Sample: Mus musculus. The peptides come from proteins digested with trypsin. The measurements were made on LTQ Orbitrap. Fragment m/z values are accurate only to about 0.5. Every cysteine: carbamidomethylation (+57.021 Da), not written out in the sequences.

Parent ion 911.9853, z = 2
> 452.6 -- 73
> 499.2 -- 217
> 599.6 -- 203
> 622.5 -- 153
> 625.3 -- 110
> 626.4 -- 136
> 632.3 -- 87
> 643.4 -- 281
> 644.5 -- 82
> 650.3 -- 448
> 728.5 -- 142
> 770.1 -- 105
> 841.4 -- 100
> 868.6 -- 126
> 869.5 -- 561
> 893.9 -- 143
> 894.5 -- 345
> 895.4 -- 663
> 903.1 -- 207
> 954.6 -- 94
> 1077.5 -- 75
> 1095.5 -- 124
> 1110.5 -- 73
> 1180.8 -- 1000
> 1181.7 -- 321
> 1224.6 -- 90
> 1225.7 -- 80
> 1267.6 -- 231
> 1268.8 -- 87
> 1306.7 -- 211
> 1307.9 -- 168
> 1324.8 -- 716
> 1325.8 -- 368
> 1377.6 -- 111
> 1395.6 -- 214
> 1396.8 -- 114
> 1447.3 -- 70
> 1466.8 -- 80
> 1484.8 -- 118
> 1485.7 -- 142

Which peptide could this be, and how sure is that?
DAQLAGSPELLEFLGTR(+6) (prob. 99%)

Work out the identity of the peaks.
452.6  y4
499.2  b5
599.6  y5
625.3  b7-H2O
626.4  b7-NH3
643.4  b7
644.5  b7 13C
728.5  y6
841.4  y7
869.5  b9
903.1  precursor-H2O²⁺
954.6  y8
1077.5  b11-H2O
1095.5  b11
1180.8  y10
1181.7  y10 13C
1224.6  b12
1225.7  b12 13C
1267.6  y11
1268.8  y11 13C
1324.8  y12
1325.8  y12 13C
1395.6  y13
1466.8  b14-H2O
1484.8  b14

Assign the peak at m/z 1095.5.
At m/z 1095.5: b11, corresponding to the first 11 residues (DAQLAGSPELL), charge 1+.

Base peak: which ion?
m/z 1180.8 = y10; the last 10 residues (PELLEFLGTR), charge 1+.

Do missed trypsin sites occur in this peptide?
Count: 0.

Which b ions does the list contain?
b5, b7, b9, b11, b12 and b14.